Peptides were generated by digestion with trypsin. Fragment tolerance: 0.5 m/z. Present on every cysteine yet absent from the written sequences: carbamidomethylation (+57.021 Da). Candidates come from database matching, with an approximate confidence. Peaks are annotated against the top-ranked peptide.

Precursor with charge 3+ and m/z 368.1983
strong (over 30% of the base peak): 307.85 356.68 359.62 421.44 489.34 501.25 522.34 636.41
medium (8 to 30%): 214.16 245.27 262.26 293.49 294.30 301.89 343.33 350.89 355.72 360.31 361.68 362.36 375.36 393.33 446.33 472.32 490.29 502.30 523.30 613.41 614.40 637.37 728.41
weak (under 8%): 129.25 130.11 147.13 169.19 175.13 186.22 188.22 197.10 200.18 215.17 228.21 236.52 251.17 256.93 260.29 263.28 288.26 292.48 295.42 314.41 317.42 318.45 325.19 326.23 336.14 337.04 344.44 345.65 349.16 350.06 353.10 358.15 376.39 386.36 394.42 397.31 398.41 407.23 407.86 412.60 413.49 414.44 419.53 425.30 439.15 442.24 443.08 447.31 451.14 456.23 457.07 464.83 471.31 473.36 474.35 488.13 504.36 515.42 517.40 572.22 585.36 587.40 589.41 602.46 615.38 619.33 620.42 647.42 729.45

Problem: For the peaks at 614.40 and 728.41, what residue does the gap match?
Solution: The spacing comes out at 114.01. That corresponds to asparagine (N), residue mass 114.04.

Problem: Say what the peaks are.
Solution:
y6++ 359.62
b5 501.25
b6++ 307.85
y4 489.34
b8++ 421.44
y2 262.26
y3 375.36
y4++ or y2-NH3 245.27
b6 614.40
y4-NH3 472.32
precursor-H2O+++ 362.36
b7 728.41
y5++ 301.89
b5 isotope 502.30
b7-H2O++ 355.72
y4 isotope 490.29
b6 isotope 615.38
y4-NH3 isotope 473.36
y3 isotope 376.39
y1 175.13
b7 isotope 729.45
y4-H2O 471.31
y5 602.46
b2 200.18

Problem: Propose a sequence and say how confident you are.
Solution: KADADINLSR (confidence 0.95)